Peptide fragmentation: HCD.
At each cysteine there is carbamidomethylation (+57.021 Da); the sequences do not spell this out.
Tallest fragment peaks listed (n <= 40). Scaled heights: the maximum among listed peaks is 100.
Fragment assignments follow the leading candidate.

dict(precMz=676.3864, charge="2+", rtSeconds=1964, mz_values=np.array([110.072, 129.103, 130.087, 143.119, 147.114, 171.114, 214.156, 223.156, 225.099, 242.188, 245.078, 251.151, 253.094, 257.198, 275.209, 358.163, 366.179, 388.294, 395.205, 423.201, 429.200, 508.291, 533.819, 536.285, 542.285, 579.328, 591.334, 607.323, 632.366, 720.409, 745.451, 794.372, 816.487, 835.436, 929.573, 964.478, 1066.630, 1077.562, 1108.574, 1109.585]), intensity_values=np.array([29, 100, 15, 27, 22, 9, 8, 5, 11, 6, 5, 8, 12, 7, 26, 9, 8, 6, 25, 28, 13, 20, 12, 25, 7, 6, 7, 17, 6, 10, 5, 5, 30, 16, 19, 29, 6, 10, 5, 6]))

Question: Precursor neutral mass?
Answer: 1350.758 Da, where the mass equals 2 times (m/z − 1.00728).

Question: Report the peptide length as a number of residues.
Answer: 12 residues.

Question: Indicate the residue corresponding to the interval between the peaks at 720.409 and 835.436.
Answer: Observed 115.027, residue mass 115.027, matched to aspartate (D).

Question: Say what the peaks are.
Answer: y1 +K at 147.11, y2 +K at 275.21, y3 +I at 388.29, y5 +DE at 632.37, y6 +L at 745.45, y7 +A at 816.49, y8 +L at 929.57, y9 +H at 1066.63, y9^2 at 533.82, y10^2 +D at 591.33, b2 +GI at 171.11, b4 +DH at 423.20, b5 +L at 536.29, b6 +A at 607.32, b7 +L at 720.41, b8 +D at 835.44, b9 +E at 964.48, b10 +I at 1077.56, y1-H2O at 129.10, y1-NH3 at 130.09, y2-H2O at 257.20, a2 at 143.12, a4 at 395.21, a5 at 508.29, a6 at 579.33, internal HL-CO at 223.16, internal DH-CO at 225.10, internal IK at 242.19, internal DE at 245.08, internal HL at 251.15, internal DH at 253.09, internal LDE at 358.16, internal IDH at 366.18, internal ALDE at 429.20, H immonium at 110.07

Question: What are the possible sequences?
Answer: GIDHLALDEIKK
How sure: high

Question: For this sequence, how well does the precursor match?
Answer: +5.6 ppm, based on a calculated m/z of 676.3826.

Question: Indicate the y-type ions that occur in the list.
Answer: y1, y2, y3, y5, y6, y7, y8, y9 and y10.

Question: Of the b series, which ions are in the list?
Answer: b2, b4, b5, b6, b7, b8, b9 and b10.